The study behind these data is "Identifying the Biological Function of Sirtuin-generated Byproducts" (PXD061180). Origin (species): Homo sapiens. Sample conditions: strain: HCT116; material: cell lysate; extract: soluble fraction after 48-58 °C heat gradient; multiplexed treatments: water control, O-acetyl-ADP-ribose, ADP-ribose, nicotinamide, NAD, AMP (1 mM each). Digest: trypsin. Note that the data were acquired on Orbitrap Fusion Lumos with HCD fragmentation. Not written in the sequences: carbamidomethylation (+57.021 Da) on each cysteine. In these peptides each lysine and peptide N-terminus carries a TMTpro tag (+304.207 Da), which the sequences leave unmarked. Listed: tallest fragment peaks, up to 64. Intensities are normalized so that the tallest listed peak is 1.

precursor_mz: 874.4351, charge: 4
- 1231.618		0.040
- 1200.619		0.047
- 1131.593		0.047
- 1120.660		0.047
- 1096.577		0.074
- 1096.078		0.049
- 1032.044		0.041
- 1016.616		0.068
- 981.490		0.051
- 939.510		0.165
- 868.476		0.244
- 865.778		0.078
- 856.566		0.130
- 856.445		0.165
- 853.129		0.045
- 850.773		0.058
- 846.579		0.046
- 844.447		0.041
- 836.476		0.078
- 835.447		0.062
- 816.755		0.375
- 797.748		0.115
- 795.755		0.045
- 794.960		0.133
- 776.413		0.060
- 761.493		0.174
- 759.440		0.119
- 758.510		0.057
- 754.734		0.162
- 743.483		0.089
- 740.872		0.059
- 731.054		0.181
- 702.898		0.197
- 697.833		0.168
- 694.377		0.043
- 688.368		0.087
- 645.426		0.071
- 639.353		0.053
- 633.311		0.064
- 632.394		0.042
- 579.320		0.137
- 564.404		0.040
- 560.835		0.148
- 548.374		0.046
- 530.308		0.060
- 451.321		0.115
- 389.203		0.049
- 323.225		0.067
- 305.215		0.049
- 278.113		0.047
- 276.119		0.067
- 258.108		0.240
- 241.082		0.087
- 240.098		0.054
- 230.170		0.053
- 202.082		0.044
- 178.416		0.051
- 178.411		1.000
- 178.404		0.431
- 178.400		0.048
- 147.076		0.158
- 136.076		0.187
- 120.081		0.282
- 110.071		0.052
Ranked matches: {"GNKPDFHLAM[Oxidation]PTEQAEGFYNSFLEQ": 0.99}
Formula: C145[13C]14H234N34[15N]4O48S; Monoisotopic mass: 3493.7110 Da; Error: +0.1 ppm; Cleavages seen: 14 of 24; Termini: one end was not made by the enzyme; Residues whose order the peaks leave open: G1-D5, F6-H7, P11-E13, Y19-F22
Ions assigned:
| m/z | ion |
|---|---|
| 110.071 | imm. H |
| 120.081 | imm. F |
| 136.076 | imm. Y |
| 147.076 | y1 |
| 202.082 | int NS |
| 258.108 | y2-H2O |
| 276.119 | y2 |
| 278.113 | int YN |
| 305.215 | intact tag |
| 389.203 | y3 |
| 530.308 | b9+++ |
| 560.835 | b5++ |
| 579.320 | b10+++ |
| 688.368 | b13+++ |
| 702.898 | b7++ |
| 731.054 | b14+++ |
| 754.734 | b15+++ |
| 759.440 | b8++ |
| 794.960 | b9++ |
| 797.748 | b16+++ |
| 816.755 | b17+++ |
| 865.778 | b18+++ |
| 868.476 | b10++ |
| 1032.044 | b13++ |
| 1096.078 | b14++ |
| 1096.577 | b14++ isotope |
| 1120.660 | b5 |
| 1131.593 | b15++ |